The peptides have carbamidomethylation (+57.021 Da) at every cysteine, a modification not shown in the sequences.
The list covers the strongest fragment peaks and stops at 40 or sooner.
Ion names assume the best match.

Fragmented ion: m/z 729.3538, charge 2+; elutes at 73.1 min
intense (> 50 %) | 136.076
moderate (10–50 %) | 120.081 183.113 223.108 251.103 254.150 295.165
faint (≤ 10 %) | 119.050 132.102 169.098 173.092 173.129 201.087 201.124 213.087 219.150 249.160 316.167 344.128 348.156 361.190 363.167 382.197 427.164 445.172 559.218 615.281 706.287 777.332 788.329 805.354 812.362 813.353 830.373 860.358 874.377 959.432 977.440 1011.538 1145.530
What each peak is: {"120.081": "immonium F", "132.102": "y(1)", "136.076": "immonium Y", "169.098": "internal-AP", "173.092": "internal-TA", "173.129": "a(2)", "183.113": "b(2)-H2O", "201.124": "b(2)", "213.087": "internal-PD", "223.108": "internal-SY-CO", "251.103": "internal-SY", "254.150": "b(3)-H2O", "295.165": "y(2)", "344.128": "internal-PDM", "361.190": "internal-NFV", "363.167": "internal-TNF", "382.197": "y(3)", "445.172": "internal-PDMT", "559.218": "internal-PDMTN", "615.281": "b(6)", "706.287": "internal-PDMTNF", "812.362": "b(8)-H2O", "813.353": "b(8)-NH3", "830.373": "b(8)", "959.432": "b(9)-H2O", "977.440": "b(9)", "1145.530": "b(11)-H2O"}
Match: VTAPDMTNFVSYL
Assignment confidence: confident
PTMs: none
Calculated mass: 1456.6908 Da
Mass error: +1.5 ppm
Matched intensity: 87%
Backbone bonds with an ion: 7 of 12
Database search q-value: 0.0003
From protein: Putative NAD(P)H nitroreductase (GPY51_02340, A0A6L9JFI4)
Neutral mass: 1456.693 Da

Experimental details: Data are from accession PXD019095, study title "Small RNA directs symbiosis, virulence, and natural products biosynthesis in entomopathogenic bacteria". The sample under study is from Photorhabdus laumondii. The digesting enzyme was trypsin. Measurements were performed with Q Exactive as the instrument.